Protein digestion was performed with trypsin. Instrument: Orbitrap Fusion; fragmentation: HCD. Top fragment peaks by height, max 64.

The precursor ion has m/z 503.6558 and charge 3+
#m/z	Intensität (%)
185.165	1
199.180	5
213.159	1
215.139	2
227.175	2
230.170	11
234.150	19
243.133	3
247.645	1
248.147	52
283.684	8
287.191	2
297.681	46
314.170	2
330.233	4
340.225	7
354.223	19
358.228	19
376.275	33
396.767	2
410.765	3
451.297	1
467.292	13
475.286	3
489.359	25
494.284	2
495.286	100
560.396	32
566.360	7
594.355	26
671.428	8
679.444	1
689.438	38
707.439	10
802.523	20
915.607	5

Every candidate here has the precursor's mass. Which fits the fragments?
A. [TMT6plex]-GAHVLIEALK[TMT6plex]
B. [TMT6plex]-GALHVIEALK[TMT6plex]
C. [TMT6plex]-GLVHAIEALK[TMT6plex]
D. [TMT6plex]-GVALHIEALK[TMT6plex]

Candidate A. Counting the matched b and y ions gives 16 for A, 12 for B, 10 for C and 10 for D.

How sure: 99%
Fragment assignments: 495.286: b3 | 248.147: b3^2 | 297.681: b4^2 | 689.438: y4 | 376.275: y1 | 560.396: y3 | 594.355: b4 | 489.359: y2 | 802.523: y5 | 358.228: b2 | 354.223: b5^2 | 467.292: a3 | 230.170: intact tag | 707.439: b5 | 671.428: y4-H2O | 566.360: a4 | 199.180: internal LI-CO | 915.607: y6 | 330.233: a2 | 243.133: internal IE | 410.765: b6^2 | 475.286: b7^2 | 227.175: internal LI | 215.139: internal IE-CO | 314.170: internal IEA | 287.191: b1 | 213.159: internal VL | 185.165: internal VL-CO | 679.444: a5